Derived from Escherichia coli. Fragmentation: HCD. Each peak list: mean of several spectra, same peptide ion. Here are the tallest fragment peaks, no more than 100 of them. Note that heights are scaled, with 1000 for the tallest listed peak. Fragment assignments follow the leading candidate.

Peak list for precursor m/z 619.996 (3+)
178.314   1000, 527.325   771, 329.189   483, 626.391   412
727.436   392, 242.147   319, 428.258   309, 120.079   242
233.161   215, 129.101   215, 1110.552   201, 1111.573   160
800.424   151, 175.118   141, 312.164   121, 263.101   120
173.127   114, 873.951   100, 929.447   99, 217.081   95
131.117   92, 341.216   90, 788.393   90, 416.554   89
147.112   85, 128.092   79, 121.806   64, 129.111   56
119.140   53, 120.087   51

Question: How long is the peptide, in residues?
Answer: Peptide length = 18 residues.

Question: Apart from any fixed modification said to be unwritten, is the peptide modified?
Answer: No, there is none to report.

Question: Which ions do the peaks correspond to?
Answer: 175.118 y_1 +R, 329.189 y_3 +PG, 428.258 y_4 +V, 527.325 y_5 +V, 626.391 y_6 +V, 727.436 y_7 +T, 242.147 b_2 +LQ, 341.216 b_3 +V, 929.447 b_9, 312.164 y_3-NH3, 217.081 internal-SE, 129.111 imm R

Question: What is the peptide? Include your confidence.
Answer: LQVASVSEDAMTVVVPGR
Confidence: 0.99